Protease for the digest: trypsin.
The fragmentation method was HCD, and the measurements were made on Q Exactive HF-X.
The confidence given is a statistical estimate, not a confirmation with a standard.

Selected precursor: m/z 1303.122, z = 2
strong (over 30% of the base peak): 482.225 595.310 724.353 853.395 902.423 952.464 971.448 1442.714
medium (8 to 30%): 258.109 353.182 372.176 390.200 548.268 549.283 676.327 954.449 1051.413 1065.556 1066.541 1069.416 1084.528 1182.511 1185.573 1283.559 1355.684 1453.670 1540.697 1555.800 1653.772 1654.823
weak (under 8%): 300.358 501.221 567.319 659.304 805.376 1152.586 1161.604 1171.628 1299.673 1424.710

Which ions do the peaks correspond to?
- 390.200: y3
- 548.268: y5
- 676.327: y6
- 805.376: y7
- 902.423: y8
- 1069.416: y9
- 1182.511: y10
- 1283.559: y11
- 1453.670: y13
- 1540.697: y14
- 1653.772: y15
- 353.182: b3
- 482.225: b4
- 595.310: b5
- 724.353: b6
- 853.395: b7
- 952.464: b8
- 1065.556: b9
- 1152.586: b10
- 659.304: y6-NH3
- 971.448: y9-H3PO4
- 1051.413: y9-H2O
- 1084.528: y10-H3PO4
- 1185.573: y11-H3PO4
- 1355.684: y13-H3PO4
- 1442.714: y14-H3PO4
- 1555.800: y15-H3PO4
- 567.319: a5
- 258.109: int. QE
- 372.176: int. ELE
- 501.221: int. ELEE

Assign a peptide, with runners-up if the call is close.
(pyro)-QIQELEEVLSGLTLS(ph)PEQGTNEK 99%

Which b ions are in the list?
b3, b4, b5, b6, b7, b8, b9 and b10.

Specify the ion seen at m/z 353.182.
m/z 353.182 represents b3, namely the first 3 residues (QIQ), charge 1+.

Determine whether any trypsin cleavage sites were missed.
No missed cleavages.